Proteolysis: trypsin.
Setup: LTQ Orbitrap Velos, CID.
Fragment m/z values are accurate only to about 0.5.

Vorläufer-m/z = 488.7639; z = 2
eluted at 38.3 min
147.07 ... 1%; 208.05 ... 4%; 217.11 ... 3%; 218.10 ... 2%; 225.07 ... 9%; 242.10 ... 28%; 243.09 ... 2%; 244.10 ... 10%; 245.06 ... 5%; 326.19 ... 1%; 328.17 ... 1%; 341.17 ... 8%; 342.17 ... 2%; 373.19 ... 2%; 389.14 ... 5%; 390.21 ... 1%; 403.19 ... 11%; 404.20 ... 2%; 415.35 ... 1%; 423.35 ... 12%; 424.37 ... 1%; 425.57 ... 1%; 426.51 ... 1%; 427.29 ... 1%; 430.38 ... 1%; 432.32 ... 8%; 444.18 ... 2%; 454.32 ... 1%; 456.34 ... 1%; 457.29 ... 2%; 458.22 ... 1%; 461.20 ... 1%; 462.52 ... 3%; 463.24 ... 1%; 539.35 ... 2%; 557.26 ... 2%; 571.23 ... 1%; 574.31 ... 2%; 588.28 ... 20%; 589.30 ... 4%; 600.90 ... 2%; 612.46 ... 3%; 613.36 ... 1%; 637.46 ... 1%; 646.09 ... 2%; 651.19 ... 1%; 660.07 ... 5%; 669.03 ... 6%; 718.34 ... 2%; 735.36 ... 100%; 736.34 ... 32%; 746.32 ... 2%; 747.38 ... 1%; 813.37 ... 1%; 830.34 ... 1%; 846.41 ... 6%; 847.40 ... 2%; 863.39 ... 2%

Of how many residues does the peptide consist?
It contains 9 residues.

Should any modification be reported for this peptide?
No, none to report.

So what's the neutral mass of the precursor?
975.513 Da, i.e. (m/z − 1.00728) × 2.

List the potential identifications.
1) LQFNAGQAK, 99%

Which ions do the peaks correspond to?
y2 at 218.10; b2-NH3 at 225.07; b2 at 242.10; b3 at 389.14; b3 isotope at 390.21; y4 at 403.19; y4 isotope at 404.20; y8 2+ at 432.32; b5 at 574.31; y6 at 588.28; y6 isotope at 589.30; y7-NH3 at 718.34; y7 at 735.36; y7 isotope at 736.34; y8-NH3 at 846.41; y8-NH3 isotope at 847.40; y8 at 863.39